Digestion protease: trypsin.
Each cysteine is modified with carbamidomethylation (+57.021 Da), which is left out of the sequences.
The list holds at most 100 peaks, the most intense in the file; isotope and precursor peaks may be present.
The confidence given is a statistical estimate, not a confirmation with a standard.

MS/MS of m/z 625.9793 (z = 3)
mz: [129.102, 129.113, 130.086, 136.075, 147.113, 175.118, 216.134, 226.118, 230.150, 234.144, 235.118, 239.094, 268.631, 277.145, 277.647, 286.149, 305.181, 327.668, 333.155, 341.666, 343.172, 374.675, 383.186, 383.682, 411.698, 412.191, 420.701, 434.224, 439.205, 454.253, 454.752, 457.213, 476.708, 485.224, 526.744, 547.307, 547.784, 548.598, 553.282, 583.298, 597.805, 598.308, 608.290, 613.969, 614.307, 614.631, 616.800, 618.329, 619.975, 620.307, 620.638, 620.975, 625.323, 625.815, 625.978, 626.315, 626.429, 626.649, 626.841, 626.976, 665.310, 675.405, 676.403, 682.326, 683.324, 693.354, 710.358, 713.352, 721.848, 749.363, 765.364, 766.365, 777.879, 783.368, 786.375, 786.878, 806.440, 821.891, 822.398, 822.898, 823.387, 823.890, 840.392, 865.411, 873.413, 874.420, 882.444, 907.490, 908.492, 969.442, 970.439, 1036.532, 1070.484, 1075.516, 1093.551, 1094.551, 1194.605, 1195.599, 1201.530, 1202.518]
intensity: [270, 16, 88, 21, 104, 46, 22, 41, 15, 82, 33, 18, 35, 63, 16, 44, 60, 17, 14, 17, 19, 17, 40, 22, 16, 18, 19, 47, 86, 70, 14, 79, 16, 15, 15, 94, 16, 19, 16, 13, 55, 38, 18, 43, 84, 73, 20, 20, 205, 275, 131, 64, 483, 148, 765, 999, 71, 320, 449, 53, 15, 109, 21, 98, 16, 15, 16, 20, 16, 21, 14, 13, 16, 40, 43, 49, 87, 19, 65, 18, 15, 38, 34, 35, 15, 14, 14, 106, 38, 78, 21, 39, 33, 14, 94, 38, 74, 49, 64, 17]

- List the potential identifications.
  EGRNPQTGETMKIEASK (confidence 0.99)

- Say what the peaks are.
  626.32 parent+++ isotope, 625.98 parent+++, 626.65 parent+++ 2nd isotope, 620.31 parent-NH3+++, 129.10 y1-H2O, 619.98 parent-H2O+++, 620.64 parent-NH3+++ isotope, 675.41 y6, 907.49 y8, 147.11 y1, 682.33 b6, 1093.55 y10, 547.31 y5, 130.09 y1-NH3, 806.44 y7, 439.21 b4-H2O, 234.14 y2, 457.21 b4, 969.44 b9, 1194.61 y11, 454.25 y8++, 1201.53 b11, 620.98 parent-NH3+++ 2nd isotope, 305.18 y3, 597.81 y11++, 786.88 b14++ isotope, 1195.60 y11 isotope, 434.22 y4, 786.38 b14++, 226.12 PQ internal, 383.19 b7-H2O++, 783.37 b7, 1036.53 y9, 598.31 y11++ isotope, 908.49 y8 isotope, 1094.55 y10 isotope, 268.63 b5-H2O++, 865.41 b16++, 840.39 b8, 1070.48 b10, 216.13 y2-H2O, 383.68 b7-NH3++, 970.44 b9 isotope, 676.40 y6 isotope, 713.35 b13-NH3++, 343.17 b3, 420.70 b8++, 821.89 b15++, 412.19 b8-NH3++, 341.67 b6++, 710.36 y13++, 721.85 b13++, 411.70 b8-H2O++, 683.32 b6 isotope, 129.11 immonium R, 476.71 b9-NH3++, 665.31 b12++, 526.74 b10-H2O++, 485.22 b9++, 454.75 y8++ isotope, 333.16 b6-NH3++, 765.36 b7-H2O, 766.37 b7-H2O isotope

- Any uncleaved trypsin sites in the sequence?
  2, after R3 and K12.

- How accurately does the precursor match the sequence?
  That is an error of +0.2 ppm, since the calculated m/z is 625.9792.

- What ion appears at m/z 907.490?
  Peak at m/z 907.490, assigned y8: the last 8 residues (TMKIEASK), charge 1+.

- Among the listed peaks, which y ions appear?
  y1, y2, y3, y4, y5, y6, y7, y8, y9, y10, y11 and y13.